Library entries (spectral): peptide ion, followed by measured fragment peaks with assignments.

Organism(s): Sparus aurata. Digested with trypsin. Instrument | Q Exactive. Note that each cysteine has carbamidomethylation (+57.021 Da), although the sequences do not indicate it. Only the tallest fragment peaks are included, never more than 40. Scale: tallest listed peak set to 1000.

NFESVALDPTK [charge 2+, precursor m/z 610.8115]
87.056	64 a1
88.040	173 imm D
102.055	82 imm E
120.081	640 imm F
129.102	50 y1-H2O
130.065	152
147.113	152 y1
171.112	58 internal-VA
175.086	182
187.107	49 internal-SV
199.107	99 internal-PT
217.097	241
234.123	994 a2
235.107	51
245.091	183 b2-NH3
248.160	160 y2
249.123	84 internal-FE-CO
258.144	62 internal-SVA
262.118	381 b2
277.118	81 internal-FE
298.139	71
300.155	70 internal-ALD
327.202	93 y3-H2O
332.123	121
345.212	1000 y3
346.138	47
356.123	70
369.177	51
374.134	97 b3-NH3
391.160	147 b3
442.230	49 y4-H2O
443.155	53
460.182	101 b4-H2O
460.239	219 y4
573.322	120 y5
644.360	365 y6
743.424	132 y7
830.461	294 y8
941.491	58 y9-H2O
959.500	282 y9
Est. probability: 99%

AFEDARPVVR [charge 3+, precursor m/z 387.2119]
84.045	75 imm E-H2O
84.081	132
86.097	465
102.055	66 imm E
112.087	46 imm R-NH3
115.087	55
116.071	70
120.081	1000 imm F
129.102	128
130.086	86
136.076	206
147.113	96
157.133	68
158.092	93 y1-NH3
161.092	112
175.119	251 y1
189.087	52
191.118	292 a2
197.128	55 internal-PV
211.119	88
215.139	120
219.113	49 b2
243.134	56
249.123	47
301.187	113
333.188	47
349.226	510 y6++
406.740	117 y7++
432.256	61
446.272	125
470.308	224 y4
471.262	279 y8++
480.329	66
487.265	71
531.325	125
544.797	124 y9++
584.318	101
589.329	75
627.398	63
660.371	46
Est. probability: 99%

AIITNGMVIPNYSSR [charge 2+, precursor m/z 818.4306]
144.409	120
157.133	244 a2
169.097	129
173.388	108
185.128	257 b2
193.179	115
197.406	119
214.109	119
214.118	632
263.139	215
283.140	445
284.162	148
301.150	645
316.850	146
327.243	113
337.186	167
382.209	134
416.658	110
600.333	122
601.337	134
706.313	134 y6-NH3
723.343	1000 y6
735.612	157
752.318	147
752.391	122
799.432	135
823.380	382
836.424	523 y7
900.489	151
935.495	638 y8
1060.470	141
1066.538	225 y9
1120.547	844
1121.550	940
1123.556	523 y10
1161.877	128
1234.592	346
1235.595	369
1237.596	303 y11
1338.644	187 y12
Est. probability: 99%

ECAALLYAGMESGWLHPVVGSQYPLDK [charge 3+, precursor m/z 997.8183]
211.144	87 internal-PL
224.103	133
252.098	110
256.165	88 internal-AAL
262.140	309 y2
270.108	90
272.069	212 b2-H2O
290.080	183 b2
303.112	259 internal-CAA
326.170	184 internal-PLD
343.107	738 b3-H2O
361.117	221 b3
414.144	671 b4-H2O
416.195	170 internal-CAAL
432.154	246 b4
472.276	952 y4
500.216	124
517.244	164 a5
527.229	245 b5-H2O
529.280	112
545.240	238 b5
635.339	173 y5
640.313	132 b6-H2O
898.384	172
907.451	229 y8
1006.521	172 y9
1050.515	139 y19++
1086.033	155 y20++
1167.564	172 y21++
1202.641	1000 y11
1224.605	168
1281.143	110
1321.686	87 y12-H2O
1339.698	331 y12
1351.677	87 y25++
1452.783	124 y13
1453.785	180 y13 isotope
1629.760	114
1700.792	81
1975.928	96
Est. probability: 99%